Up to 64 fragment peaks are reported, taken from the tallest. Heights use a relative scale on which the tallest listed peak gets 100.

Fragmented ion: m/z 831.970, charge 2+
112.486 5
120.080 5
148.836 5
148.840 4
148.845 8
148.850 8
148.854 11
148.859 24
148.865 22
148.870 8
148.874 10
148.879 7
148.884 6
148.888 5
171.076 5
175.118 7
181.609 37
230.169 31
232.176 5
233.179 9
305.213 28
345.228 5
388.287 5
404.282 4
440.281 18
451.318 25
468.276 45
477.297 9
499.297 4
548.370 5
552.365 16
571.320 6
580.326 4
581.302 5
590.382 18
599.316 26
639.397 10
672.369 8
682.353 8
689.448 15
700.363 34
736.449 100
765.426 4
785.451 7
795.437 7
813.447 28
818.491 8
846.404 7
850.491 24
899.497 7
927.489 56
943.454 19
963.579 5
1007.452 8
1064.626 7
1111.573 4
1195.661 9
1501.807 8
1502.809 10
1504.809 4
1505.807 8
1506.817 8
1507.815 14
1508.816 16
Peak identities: 305.213 (intact tag); 440.281 (a1); 451.318 (y1); 468.276 (b1); 552.365 (y2); 571.320 (a2); 581.302 (b2-18); 599.316 (b2); 639.397 (y3); 672.369 (a3); 682.353 (b3-18); 700.363 (b3); 736.449 (y4); 785.451 (a4); 795.437 (b4-18); 813.447 (b4); 850.491 (y5); 899.497 (a5); 927.489 (b5); 963.579 (y6); 1064.626 (y7); 1111.573 (b7); 1195.661 (y8)
Assignment: [+304.2071]-YMTLNPSTK[+304.2071]
Assignment confidence: 0.99
Other possibilities: none
Modifications: a TMTpro tag on the N-terminus and a TMTpro tag on K9 | Elemental formula: C62[13C]14H125N13[15N]4O21S | Calculated mass: 1661.9308 Da | Matched intensity: 54% | Cleavages seen: 8 of 8 | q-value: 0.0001 | From protein: Tyrosine-protein kinase BAZ1B (BAZ1B, Q9UIG0) | Precursor neutral mass: 1661.925 Da | Residues whose order the peaks leave open: none

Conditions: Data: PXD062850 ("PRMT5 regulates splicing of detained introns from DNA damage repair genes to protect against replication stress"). Derived from Homo sapiens. Experimental condition: material: Merkel cell carcinoma cells. Proteins were digested with trypsin. Data were collected with HCD fragmentation on Orbitrap Eclipse.